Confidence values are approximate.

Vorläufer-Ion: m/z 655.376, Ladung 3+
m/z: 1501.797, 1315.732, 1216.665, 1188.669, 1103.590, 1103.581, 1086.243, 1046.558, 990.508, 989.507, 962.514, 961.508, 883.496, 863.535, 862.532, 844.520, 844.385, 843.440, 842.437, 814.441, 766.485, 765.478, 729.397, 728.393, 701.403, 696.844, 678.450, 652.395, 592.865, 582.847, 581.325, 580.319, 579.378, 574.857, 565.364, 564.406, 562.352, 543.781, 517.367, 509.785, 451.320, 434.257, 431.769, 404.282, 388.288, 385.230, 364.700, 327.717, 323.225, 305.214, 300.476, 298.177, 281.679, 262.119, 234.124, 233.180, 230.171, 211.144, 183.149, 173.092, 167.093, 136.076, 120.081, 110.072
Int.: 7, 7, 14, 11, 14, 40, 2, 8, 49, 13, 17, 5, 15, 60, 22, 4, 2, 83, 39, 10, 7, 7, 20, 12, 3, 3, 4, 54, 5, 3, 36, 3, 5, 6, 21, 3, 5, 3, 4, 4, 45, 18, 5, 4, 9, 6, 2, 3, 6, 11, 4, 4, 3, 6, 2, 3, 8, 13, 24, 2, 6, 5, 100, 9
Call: [+304.2071]-EFFNFLPLSNK[+304.2071]
Estimated confidence: confident
PTMs: a TMTpro tag on the N-terminus and a TMTpro tag on K11 | Elemental formula: C82[13C]14H144N16[15N]4O23 | Backbone bonds with an ion: 10 of 10 | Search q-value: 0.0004 | From protein: Propionyl-CoA carboxylase beta chain, mitochondrial (PCCB, A0A9F2QA25)
Labelled peaks: F immonium = 120.081, LP-CO internal = 183.149, LP internal = 211.144, FN-CO internal = 234.124, FN internal = 262.119, PLS internal = 298.177, whole tag = 305.214, y5^2 = 431.769, b1 = 434.257, y1 = 451.320, y2 = 565.364, b2 = 581.325, y3 = 652.395, b3 = 728.393, y4 = 765.478, a4 = 814.441, b4 = 842.437, y5-H2O = 844.520, y5 = 862.532, a5 = 961.508, b5 = 989.507

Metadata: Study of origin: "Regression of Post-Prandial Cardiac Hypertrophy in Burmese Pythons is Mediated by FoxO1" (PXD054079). Organism(s): Python bivittatus. The sample: material: heart ventricle tissue; mixed: pooled feeding timepoints (TMT multiplex). Proteins were digested with trypsin. The measurements were made on Q Exactive HF-X. The software merged each recognised isotope cluster into one peak at charge 1.